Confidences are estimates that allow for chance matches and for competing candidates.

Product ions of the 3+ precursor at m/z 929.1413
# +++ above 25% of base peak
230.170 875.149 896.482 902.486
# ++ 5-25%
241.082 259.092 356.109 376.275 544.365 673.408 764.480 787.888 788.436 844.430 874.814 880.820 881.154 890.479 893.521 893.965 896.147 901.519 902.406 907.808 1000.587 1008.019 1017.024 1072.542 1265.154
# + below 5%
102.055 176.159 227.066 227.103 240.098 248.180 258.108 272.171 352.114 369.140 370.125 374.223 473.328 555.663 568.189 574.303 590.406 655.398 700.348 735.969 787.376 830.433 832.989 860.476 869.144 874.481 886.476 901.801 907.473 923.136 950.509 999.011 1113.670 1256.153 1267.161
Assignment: [TMT6plex]-GSAEGS[Phospho]SDEEGK[TMT6plex]LVIDEPAK[TMT6plex]
Est. probability: 0.60
Alternatives: [TMT6plex]-GSAEGSS[Phospho]DEEGK[TMT6plex]LVIDEPAK[TMT6plex] (confidence 0.35)
Neutral mass: 2784.402 Da
Annotation (best match): 102.055 is imm E | 227.103 is internal EP | 230.170 is cleaved tag | 240.098 is internal AEG-H2O | 241.082 is internal EE-H2O | 258.108 is internal AEG | 259.092 is internal EE | 374.223 is b2+ | 376.275 is y1+ | 544.365 is y3+ | 574.303 is b4+ | 655.398 is y4-H2O+ | 673.408 is y4+ | 700.348 is b6-H3PO4+ | 735.969 is y9++ | 764.480 is y10++ | 787.376 is b7-H3PO4+ | 787.888 is b12-H3PO4++ | 788.436 is y5+ | 844.430 is b13-H3PO4++ | 893.521 is y12++ | 893.965 is b14-H3PO4++ | 896.482 is precursor-H3PO4+++ | 901.519 is y6+ | 902.406 is b8-H3PO4+ | 923.136 is precursor-H2O+++ | 950.509 is b15-H3PO4++ | 1000.587 is y7+ | 1008.019 is b16-H3PO4++ | 1072.542 is b17-H3PO4++ | 1113.670 is y8+

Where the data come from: The specimen is from Mus musculus. The sample: strain: C57BL/6J; material: quadriceps muscle; extract: TiO2 phosphopeptide enrichment (acetyl-lysine flow-through); sex: male; mixed groups: young, aged, aged + Corylin, pooled reference. Cleavage enzyme: trypsin. Instrument of acquisition: Orbitrap Fusion Lumos.